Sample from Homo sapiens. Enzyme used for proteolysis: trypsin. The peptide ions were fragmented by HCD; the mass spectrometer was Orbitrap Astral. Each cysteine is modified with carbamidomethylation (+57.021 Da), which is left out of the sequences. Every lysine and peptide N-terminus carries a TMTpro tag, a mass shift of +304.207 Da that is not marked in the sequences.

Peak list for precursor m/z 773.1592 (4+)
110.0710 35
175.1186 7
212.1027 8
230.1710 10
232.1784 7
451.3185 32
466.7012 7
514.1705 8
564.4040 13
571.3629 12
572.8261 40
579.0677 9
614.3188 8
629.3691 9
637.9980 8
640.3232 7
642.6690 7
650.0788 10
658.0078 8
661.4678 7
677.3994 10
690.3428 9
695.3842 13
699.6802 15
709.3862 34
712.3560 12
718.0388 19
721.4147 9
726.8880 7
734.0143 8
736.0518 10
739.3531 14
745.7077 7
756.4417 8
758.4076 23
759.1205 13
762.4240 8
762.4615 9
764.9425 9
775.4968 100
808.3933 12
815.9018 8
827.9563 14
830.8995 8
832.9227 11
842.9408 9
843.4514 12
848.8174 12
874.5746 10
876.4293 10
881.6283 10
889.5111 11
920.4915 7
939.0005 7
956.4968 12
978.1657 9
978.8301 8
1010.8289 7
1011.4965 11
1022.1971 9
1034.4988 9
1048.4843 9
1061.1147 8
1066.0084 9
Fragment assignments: {"y1": 451.3185, "y2": 564.4040, "y4": 775.4968, "y5": 874.5746, "b4^2": 572.8261, "b5^2": 629.3691, "b6^2": 709.3862, "b10^2": 920.4915, "b13^3": 739.3531, "b9-H2O^2": 842.9408, "internal HNM[+15.9949]D": 514.1705, "Imm-H": 110.0710}
Interpretation: KYEDICPSTHNM[+15.9949]DVPNIK [0.90]
Modifications: oxidation on M12
Elemental formula: C116[13C]21H220N28[15N]6O41S2
Monoisotopic mass: 3088.6143 Da
Bond coverage: 8 of 17